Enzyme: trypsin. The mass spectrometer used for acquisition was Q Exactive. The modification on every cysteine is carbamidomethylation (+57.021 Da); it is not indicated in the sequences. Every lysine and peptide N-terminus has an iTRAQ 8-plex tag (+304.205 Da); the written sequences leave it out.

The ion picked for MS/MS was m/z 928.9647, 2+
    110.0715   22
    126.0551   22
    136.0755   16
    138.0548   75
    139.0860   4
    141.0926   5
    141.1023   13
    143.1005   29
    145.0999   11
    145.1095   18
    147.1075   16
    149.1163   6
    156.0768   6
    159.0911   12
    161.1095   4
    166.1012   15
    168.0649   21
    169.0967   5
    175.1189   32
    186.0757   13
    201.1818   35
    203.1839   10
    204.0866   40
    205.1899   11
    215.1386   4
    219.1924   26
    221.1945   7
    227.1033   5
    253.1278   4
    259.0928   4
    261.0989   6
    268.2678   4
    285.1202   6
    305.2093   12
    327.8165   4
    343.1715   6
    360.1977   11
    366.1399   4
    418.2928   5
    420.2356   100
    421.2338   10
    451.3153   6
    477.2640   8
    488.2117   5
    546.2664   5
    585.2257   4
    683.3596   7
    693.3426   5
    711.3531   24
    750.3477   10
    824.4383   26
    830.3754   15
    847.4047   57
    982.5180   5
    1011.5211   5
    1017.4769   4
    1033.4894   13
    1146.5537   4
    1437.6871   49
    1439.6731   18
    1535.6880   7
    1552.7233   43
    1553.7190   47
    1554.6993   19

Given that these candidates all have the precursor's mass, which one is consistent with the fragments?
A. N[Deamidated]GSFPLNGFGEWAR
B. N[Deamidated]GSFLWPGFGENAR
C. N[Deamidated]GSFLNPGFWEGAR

Candidate B, N[Deamidated]GSFLWPGFGENAR. b and y ions that find a matching peak: 6 for A, 13 for B and 8 for C.

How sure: 99%
Marked peaks: imm. W (159.0911) | y1 (175.1189) | intact tag (305.2093) | y3-NH3 (343.1715) | y3 (360.1977) | b1 (420.2356) | b2 (477.2640) | PGFGE internal (488.2117) | y5 (546.2664) | y6 (693.3426) | b4 (711.3531) | y7 (750.3477) | b5 (824.4383) | y8-NH3 (830.3754) | y8 (847.4047) | y9 (1033.4894) | y10 (1146.5537) | y13 (1437.6871)